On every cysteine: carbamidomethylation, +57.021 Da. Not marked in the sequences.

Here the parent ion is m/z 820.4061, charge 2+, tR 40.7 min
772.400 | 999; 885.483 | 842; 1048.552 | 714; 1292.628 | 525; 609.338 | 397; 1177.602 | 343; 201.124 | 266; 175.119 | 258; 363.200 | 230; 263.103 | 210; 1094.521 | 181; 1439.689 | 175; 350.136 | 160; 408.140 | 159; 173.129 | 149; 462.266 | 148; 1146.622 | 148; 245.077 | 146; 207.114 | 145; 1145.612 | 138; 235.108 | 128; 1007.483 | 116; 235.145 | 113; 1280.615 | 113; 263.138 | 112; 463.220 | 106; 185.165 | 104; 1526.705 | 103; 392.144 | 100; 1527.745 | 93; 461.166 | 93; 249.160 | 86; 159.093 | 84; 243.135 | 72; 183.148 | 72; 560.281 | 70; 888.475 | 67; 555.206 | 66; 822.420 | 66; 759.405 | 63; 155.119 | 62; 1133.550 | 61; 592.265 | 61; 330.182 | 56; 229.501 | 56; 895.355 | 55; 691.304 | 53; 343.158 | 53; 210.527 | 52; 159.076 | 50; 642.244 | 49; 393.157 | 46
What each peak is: y1 +R = 175.119, y3 +ST = 363.200, y4 +V = 462.266, y5 +F = 609.338, y6 +Y = 772.400, y7 +I = 885.483, y8 +Y = 1048.552, y9 +E = 1177.602, y10 +D = 1292.628, y11 +F = 1439.689, y12 +S = 1526.705, b2 +LS = 201.124, b4 +FD = 463.220, b5 +E = 592.265, b3-H2O = 330.182, a2 = 173.129, int(SF-CO) = 207.114, int(SF) = 235.108, int(DE) = 245.077, int(FD) = 263.103, int(SFD) = 350.136, int(FDE) = 392.144, int(DEY) = 408.140
ID: LSFDEYIYFVSTR, probability 99%
Formula: C78H110N16O23
Monoisotopic mass: 1638.7930 Da
Error: +2.8 ppm
Intensity explained: 73%
Backbone bonds with an ion: 11 of 12
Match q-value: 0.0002
Neutral mass: 1638.798 Da
Order not shown by the fragments: S11-T12

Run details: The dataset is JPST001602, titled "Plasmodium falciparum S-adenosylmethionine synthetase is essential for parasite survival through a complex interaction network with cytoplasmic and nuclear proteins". The proteins underwent trypsin digestion. Dissociation method: HCD.